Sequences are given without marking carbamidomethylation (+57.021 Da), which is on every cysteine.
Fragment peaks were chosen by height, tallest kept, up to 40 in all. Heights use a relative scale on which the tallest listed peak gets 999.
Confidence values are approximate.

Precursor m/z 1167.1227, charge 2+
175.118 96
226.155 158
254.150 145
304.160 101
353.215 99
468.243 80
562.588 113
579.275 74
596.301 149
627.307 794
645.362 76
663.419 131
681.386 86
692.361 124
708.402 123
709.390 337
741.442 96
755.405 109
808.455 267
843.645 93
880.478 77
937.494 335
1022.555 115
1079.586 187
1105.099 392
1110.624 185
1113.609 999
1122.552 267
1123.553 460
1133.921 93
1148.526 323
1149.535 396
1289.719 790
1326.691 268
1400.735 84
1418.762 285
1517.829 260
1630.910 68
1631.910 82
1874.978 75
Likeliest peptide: [Carbamyl]-M[Oxidation]GLVDQLVEPLGPGLKPPEER
Certainty: 90%
PTMs: carbamylation on the N-terminus and oxidation on M1; Molecular formula: C102H169N27O33S; Theoretical neutral mass: 2332.2097 Da; Cleavages seen: 11 of 20; Taxon: Homo sapiens; Order taken from the database: M1-V4, D5-Q6, P10-L11, P13-L15, P17-E19
Peak annotations: y1 = 175.118, internal-KP = 226.155, y2 = 304.160, y5 = 627.307, y12(2+) = 645.362, y6 = 755.405, y17(2+) = 937.494, y9 = 1022.555, y10 = 1079.586, b10-H2O = 1123.553, y12 = 1289.719, y13-H2O = 1400.735, y13 = 1418.762, y14 = 1517.829, y15 = 1630.910, y15 iso1 = 1631.910

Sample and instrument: The material is from Homo sapiens. Conditions of this sample: strain: NB4; material: cells; medium: RPMI-1640; method: label-free nanoLC-MS/MS, Q Exactive, Top10 HCD. The peptides come from proteins digested with trypsin. Fragmentation used: HCD.